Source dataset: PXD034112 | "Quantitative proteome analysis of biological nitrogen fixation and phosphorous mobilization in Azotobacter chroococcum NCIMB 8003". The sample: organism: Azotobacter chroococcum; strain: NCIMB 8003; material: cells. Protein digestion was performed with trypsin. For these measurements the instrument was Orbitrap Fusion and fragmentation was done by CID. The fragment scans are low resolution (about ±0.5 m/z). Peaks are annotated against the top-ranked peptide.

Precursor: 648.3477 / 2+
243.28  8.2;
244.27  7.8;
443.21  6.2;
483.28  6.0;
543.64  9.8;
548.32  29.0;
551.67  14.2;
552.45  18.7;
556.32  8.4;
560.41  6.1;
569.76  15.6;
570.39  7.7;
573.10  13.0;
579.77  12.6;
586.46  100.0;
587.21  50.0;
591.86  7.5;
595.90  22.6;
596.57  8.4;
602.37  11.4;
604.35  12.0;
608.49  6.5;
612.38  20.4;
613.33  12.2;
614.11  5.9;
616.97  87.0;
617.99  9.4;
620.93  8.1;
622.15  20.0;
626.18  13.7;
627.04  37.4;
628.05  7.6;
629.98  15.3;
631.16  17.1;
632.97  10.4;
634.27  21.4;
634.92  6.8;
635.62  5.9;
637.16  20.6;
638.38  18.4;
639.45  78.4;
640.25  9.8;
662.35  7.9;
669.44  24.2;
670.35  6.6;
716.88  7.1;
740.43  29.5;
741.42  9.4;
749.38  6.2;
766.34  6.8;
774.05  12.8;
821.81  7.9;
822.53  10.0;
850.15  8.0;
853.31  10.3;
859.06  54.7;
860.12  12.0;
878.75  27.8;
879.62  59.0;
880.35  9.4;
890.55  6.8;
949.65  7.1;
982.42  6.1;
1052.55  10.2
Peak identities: 443.21 -> b4; 548.32 -> y10(2+); 556.32 -> b5; 612.38 -> y5; 639.45 -> precursor-H2O(2+); 669.44 -> y6; 670.35 -> y6 M+1; 740.43 -> y7; 741.42 -> y7 M+1; 853.31 -> y8; 890.55 -> b9-H2O; 982.42 -> y9
Suggested sequence: EALELAGHSNVR
Reliability: secure
Calculated monoisotopic mass: 1294.6630 Da; Precursor error: +13.8 ppm; Cleavages seen: 6 of 11; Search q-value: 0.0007; Residues whose order the peaks leave open: E1-A2, H8-R12